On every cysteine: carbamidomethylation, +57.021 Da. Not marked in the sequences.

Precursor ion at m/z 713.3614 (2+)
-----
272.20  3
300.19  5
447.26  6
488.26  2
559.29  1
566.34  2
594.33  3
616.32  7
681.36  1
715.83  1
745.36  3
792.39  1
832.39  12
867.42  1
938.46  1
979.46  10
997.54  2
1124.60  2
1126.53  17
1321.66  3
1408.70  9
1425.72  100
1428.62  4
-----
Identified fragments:
1425.72: parent+
1126.53: y10+
832.39: y8+
979.46: y9+
616.32: y6+
447.26: b3+
300.19: b2+
272.20: a2+
594.33: b4+
745.36: y7+
488.26: y4+
566.34: a4+
559.29: y5+
681.36: b5+
792.39: b6-H2O+
867.42: b7+
938.46: b8+
Proposed sequence: K[Lactyl]VFFSEGAQANR
ID confidence: 90%
Molecular formula: C63H96N18O20; Calculated monoisotopic mass: 1424.7048 Da; Bond coverage: 7 of 11; Protein: Methylcrotonoyl-CoA carboxylase subunit alpha, mitochondrial (Mccc1, Q99MR8)

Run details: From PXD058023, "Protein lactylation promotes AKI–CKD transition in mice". In terms of species, the sample is from Mus musculus. Sample conditions: material: kidney. The enzyme used for digestion was trypsin. Spectra were acquired on timsTOF Pro. Processing: isotope clusters collapsed and converted to charge 1; other peaks left as measured.